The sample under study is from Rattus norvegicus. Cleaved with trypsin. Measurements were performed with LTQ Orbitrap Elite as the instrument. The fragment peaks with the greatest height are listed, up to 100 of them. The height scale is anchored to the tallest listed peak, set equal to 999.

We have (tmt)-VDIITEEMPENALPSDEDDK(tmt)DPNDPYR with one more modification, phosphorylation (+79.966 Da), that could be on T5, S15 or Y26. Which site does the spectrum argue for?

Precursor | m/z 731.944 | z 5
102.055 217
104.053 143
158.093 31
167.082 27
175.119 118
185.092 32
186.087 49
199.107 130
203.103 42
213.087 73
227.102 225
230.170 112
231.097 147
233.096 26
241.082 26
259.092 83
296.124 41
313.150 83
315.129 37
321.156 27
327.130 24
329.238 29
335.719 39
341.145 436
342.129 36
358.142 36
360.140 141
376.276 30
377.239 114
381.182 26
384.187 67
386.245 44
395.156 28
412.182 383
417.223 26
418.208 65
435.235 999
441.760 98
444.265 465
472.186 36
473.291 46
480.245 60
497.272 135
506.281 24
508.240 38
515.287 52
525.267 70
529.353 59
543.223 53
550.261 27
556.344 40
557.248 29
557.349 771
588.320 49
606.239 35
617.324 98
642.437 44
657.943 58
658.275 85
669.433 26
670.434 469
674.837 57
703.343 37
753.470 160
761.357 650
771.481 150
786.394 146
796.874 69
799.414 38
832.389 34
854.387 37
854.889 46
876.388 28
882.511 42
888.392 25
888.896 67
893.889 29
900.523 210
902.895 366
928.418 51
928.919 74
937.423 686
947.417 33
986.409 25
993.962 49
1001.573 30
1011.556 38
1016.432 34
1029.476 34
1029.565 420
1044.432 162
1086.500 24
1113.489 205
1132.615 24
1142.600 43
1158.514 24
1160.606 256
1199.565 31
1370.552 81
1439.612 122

The peptide is (tmt)-VDIITEEMPENALPS(ph)DEDDK(tmt)DPNDPYR; the site is S15. For b6 at 900.523, b7 at 1029.565 and b8 at 1160.606, S15 gives a match and placement on T5 gives none. Checked against y3 at 435.235, y8²⁺ at 617.324 and y6 at 761.357: S15 fits, no fit for Y26.

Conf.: 99%
Interpreted peaks: immonium E (102.055); immonium M (104.053); y1-NH3 (158.093); y1 (175.119); DP-CO internal (185.092); NA internal (186.087); PE-CO internal (199.107); TE-CO internal (203.103); DP internal (213.087); PE internal (227.102); whole tag (230.170); TE internal (231.097); EE-H2O internal (241.082); EE internal (259.092); ENA internal (315.129); y2-NH3 (321.156); DPN internal (327.130); b1 (329.238); PEN internal (341.145); TEE-H2O internal (342.129); EMP internal (358.142); TEE internal (360.140); y6²⁺ (381.182); PENA internal (412.182); y3-H2O (417.223); y3-NH3 (418.208); y3 (435.235); b2 (444.265); MPEN internal (472.186); DK(tmt) internal (473.291); PENAL internal (525.267); a3 (529.353); y4 (550.261); b3 (557.349); DDK(tmt) internal (588.320); y8²⁺ (617.324); a4 (642.437); y14³⁺ (657.943); y14³⁺ isotope (658.275); b4 (670.434); y9²⁺ (674.837); DDK(tmt)D internal (703.343); b5-H2O (753.470); y6 (761.357); b5 (771.481); y11²⁺ (796.874); y12²⁺ (854.387); y12²⁺ isotope (854.889); y7 (876.388); b6-H2O (882.511); y13-H3PO4²⁺ (888.896); b6 (900.523); y14-H3PO4²⁺ (937.423); y14²⁺ (986.409); y15-H3PO4²⁺ (993.962); a7 (1001.573); b7-H2O (1011.556); y16-H3PO4²⁺ (1029.476); b7 (1029.565); y17-H3PO4²⁺ (1086.500); a8 (1132.615); b8-H2O (1142.600); b8 (1160.606)